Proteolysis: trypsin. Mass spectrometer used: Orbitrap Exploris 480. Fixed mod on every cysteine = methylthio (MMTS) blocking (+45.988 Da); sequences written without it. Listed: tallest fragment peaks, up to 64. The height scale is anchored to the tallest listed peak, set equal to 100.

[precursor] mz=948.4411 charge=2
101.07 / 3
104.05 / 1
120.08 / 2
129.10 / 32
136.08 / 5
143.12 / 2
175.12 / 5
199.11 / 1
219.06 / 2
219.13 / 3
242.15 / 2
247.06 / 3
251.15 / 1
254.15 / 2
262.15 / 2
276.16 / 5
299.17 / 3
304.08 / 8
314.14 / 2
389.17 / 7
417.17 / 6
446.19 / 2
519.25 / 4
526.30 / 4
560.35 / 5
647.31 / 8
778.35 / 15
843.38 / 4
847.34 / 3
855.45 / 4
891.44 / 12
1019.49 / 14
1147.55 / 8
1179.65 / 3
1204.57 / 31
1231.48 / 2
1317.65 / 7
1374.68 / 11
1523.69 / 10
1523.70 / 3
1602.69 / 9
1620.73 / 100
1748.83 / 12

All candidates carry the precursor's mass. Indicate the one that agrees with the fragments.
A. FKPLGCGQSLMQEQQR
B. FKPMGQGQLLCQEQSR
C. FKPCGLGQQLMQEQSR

C, peptide FKPCGLGQQLMQEQSR. In terms of matched b and y ions, the counts are 7 for A, 7 for B and 14 for C.

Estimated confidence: 90%
Interpreted peaks: 175.12 y(1) +R, 262.15 y(2) +S, 519.25 y(4) +EQ, 647.31 y(5) +Q, 778.35 y(6) +M, 891.44 y(7) +L, 1019.49 y(8) +Q, 1147.55 y(9) +Q, 1204.57 y(10) +G, 1317.65 y(11) +L, 1374.68 y(12) +G, 1523.69 y(13) +C, 1620.73 y(14) +P, 1748.83 y(15) +K, 219.06 PC-CO internal, 242.15 QL internal, 247.06 PC internal, 299.17 LGQ internal, 304.08 PCG internal, 101.07 Q immonium, 104.05 M immonium, 120.08 F immonium